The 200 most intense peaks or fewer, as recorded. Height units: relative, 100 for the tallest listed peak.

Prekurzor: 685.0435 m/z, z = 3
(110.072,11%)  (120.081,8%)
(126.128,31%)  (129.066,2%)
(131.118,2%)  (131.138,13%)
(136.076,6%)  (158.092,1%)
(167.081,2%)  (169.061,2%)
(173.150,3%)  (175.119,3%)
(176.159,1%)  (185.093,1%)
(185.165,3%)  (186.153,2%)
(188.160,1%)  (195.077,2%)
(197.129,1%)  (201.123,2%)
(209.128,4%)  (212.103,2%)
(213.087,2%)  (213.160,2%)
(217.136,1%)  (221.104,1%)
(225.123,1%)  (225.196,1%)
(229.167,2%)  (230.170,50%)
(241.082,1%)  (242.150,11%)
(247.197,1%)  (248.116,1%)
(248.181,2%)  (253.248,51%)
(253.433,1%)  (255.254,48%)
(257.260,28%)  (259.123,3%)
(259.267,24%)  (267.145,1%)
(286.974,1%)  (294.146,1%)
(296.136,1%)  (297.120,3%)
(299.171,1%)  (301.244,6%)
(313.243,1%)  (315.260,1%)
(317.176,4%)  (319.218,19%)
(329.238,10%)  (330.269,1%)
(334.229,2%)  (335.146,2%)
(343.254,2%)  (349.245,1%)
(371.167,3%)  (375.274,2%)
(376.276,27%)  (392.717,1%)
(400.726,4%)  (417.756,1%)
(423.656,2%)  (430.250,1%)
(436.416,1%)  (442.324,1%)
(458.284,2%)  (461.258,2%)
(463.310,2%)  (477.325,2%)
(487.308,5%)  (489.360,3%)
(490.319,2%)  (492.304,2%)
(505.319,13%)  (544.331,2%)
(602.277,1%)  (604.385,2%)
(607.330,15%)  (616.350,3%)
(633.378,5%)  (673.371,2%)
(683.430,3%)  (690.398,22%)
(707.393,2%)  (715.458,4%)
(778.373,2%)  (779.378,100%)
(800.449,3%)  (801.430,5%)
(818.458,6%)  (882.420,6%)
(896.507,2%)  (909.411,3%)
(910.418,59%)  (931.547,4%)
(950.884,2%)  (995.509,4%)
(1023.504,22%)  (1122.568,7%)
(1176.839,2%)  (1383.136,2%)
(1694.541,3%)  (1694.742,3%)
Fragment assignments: y1 (376.276), y2 (505.319), y3 (633.378), y4 (690.398), y5 (818.458), y6 (931.547), b1 (329.238), b2 (492.304), b3 (607.330), b5 (779.378), b6 (910.418), b7 (1023.504), b8 (1122.568), y2-H2O (487.308), y3-NH3 (616.350), y4-NH3 (673.371), y5-H2O (800.449), y5-NH3 (801.430), y5-H2O^2 (400.726), a1 (301.244), a6 (882.420), a7 (995.509), int IV-CO (185.165), int IV (213.160), int LQ (242.150), int LQG (299.171), immonium Y (136.076), cleaved tag (230.170), reporter (126.128), reporter (131.138)
Top hit: (tmt)-VYDGDMIVLQGQEK(tmt)
Confidence in the match: 0.99
Alternatives: none
Modifications: a TMT 6/10/11-plex tag on the N-terminus and a TMT 6/10/11-plex tag on K14; Precursor error: +5.8 ppm; Bonds covered: 12 of 13; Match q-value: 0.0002; Order not fixed by the main ion series: G4-D5

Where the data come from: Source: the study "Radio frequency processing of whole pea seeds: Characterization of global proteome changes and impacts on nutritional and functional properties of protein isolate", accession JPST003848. The sample was obtained from Lathyrus oleraceus subsp. oleraceus. The sample: material: seed protein isolate. For digestion, trypsin was used. Acquisition instrument: Q Exactive.